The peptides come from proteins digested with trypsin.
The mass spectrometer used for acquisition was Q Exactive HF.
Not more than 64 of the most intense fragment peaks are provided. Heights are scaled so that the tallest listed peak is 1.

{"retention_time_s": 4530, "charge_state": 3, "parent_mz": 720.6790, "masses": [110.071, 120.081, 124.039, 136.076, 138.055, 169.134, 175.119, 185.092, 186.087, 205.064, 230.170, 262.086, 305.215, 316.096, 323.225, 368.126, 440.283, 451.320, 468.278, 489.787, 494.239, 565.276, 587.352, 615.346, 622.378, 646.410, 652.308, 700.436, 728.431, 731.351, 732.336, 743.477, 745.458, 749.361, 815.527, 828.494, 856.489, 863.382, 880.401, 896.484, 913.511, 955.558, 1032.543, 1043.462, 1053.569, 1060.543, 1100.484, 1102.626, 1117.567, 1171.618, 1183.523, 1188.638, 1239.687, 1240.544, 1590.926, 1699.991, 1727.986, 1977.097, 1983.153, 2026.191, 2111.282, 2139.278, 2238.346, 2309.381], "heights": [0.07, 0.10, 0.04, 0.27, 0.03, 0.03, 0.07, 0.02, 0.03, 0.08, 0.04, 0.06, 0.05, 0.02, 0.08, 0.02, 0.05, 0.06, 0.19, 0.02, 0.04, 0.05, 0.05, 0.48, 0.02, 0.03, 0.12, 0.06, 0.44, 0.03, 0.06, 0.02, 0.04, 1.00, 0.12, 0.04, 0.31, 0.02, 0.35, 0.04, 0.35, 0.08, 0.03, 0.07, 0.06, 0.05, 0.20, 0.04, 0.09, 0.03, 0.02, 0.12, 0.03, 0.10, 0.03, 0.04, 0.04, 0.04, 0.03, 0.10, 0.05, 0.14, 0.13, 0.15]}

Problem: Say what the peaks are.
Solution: 175.12 [y1]; 494.24 [y4]; 565.28 [y5]; 652.31 [y6]; 749.36 [y7]; 880.40 [y8]; 1043.46 [y9]; 1100.48 [y10]; 468.28 [b1]; 615.35 [b2]; 728.43 [b3]; 856.49 [b4]; 913.51 [b5]; 1060.54 [b6]; 1117.57 [b7]; 731.35 [y7-H2O]; 732.34 [y7-NH3]; 863.38 [y8-NH3]; 1183.52 [y11-CH4SO]; 1240.54 [y12-CH4SO]; 896.48 [b5-NH3]; 1053.57 [b7-CH4SO]; 440.28 [a1]; 587.35 [a2]; 700.44 [a3]; 828.49 [a4]; 185.09 [int(PS)]; 186.09 [int(QG)]; 205.06 [int(GM[Oxidation])]; 262.09 [int(GM[Oxidation]G)]; 368.13 [int(M[Oxidation]GY)]; 120.08 [imm. F]; 136.08 [imm. Y]; 305.22 [intact tag]

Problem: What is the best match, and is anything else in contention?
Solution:
1. [TMTpro]-YFLQGM[Oxidation]GYMPSASMTR (prob. 99%)

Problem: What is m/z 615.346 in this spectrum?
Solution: That's b2 at m/z 615.346, in other words the first 2 residues (YF), charge 1+.

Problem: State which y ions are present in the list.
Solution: y1, y4, y5, y6, y7, y8, y9 and y10.

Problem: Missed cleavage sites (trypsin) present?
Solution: No missed sites.

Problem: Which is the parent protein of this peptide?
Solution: Isoform 4 of Protein NDRG4 (Ndrg4, Q9Z2L9-4), residues 281 to 296; the same sequence is also encoded elsewhere (other genes: 5).